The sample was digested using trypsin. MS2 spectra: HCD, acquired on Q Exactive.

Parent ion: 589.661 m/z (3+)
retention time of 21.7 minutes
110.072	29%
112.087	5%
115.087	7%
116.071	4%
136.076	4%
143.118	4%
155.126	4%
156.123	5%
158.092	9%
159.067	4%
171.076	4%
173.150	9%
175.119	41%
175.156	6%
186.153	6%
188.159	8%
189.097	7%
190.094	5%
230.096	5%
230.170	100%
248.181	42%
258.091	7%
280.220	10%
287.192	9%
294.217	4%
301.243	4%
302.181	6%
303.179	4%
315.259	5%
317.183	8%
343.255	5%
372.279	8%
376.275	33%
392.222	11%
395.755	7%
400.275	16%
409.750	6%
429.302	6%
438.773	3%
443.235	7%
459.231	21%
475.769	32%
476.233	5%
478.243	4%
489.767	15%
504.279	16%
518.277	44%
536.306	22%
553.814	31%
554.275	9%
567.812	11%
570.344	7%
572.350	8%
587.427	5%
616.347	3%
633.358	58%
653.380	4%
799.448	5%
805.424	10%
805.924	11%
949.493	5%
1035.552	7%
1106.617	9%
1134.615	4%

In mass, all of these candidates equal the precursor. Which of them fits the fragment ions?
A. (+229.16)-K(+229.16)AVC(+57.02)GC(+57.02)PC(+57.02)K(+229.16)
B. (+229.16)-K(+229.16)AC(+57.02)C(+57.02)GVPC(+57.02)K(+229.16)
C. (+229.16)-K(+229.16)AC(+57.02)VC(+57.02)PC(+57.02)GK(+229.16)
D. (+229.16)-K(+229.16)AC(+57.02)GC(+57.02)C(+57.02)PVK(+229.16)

Answer: B ((+229.16)-K(+229.16)AC(+57.02)C(+57.02)GVPC(+57.02)K(+229.16)). Per candidate, the matched b and y ions number 9 for A, 12 for B, 5 for C and 7 for D.

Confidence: high
What each peak is: [(230.170, "tag ion"), (294.217, "b1++"), (317.183, "y3++"), (376.275, "y1"), (409.750, "b3++"), (489.767, "b4++"), (518.277, "b5++"), (536.306, "y2"), (567.812, "b6++"), (587.427, "b1"), (633.358, "y3"), (1035.552, "b5"), (1106.617, "a6"), (1134.615, "b6")]